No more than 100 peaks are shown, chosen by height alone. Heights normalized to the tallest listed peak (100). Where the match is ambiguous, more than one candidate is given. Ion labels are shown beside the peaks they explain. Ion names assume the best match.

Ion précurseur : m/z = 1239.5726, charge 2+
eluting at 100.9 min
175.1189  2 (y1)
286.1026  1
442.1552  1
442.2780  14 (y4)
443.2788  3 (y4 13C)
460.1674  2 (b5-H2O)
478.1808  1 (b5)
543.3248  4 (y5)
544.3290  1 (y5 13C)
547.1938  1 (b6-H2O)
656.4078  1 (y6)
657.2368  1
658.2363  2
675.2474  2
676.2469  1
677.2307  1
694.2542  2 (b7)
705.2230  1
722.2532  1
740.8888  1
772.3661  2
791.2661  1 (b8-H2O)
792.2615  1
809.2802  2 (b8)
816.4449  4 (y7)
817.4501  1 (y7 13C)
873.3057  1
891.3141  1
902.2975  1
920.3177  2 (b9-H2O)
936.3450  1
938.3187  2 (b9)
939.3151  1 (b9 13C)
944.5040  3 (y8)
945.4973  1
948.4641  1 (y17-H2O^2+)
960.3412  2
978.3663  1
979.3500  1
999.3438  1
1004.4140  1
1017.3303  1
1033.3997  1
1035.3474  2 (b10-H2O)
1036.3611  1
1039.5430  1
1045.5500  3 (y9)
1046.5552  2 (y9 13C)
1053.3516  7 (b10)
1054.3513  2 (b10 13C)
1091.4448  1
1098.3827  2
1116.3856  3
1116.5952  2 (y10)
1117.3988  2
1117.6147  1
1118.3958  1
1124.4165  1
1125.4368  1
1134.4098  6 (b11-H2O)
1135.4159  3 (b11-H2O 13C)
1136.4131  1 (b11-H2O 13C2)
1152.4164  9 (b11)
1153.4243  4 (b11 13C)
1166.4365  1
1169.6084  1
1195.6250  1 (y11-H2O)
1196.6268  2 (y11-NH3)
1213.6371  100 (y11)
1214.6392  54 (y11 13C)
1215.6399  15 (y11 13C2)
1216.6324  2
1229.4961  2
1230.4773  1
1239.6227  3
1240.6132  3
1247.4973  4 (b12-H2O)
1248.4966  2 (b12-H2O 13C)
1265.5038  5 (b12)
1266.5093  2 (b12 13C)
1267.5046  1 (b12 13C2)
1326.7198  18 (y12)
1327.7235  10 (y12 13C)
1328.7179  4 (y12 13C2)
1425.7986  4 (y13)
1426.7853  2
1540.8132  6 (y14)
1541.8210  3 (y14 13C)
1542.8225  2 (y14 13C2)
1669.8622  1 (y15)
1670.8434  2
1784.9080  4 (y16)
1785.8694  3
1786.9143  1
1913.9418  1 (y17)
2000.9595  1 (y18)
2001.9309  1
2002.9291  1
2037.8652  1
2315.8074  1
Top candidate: SSSSESEDEDVIPATQC[Carbamidomethyl]LTPGIR
Estimated confidence: 99%
Calculated mass: 2477.1228 Da; Protein's organism: Homo sapiens; Precursor neutral mass: 2477.131 Da; Residues whose order the peaks leave open: S1-E5, P20-I22

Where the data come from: Species of origin: Homo sapiens. The sample: strain: HEK293T; material: cells. The peptides come from proteins digested with trypsin. The fragmentation method was HCD.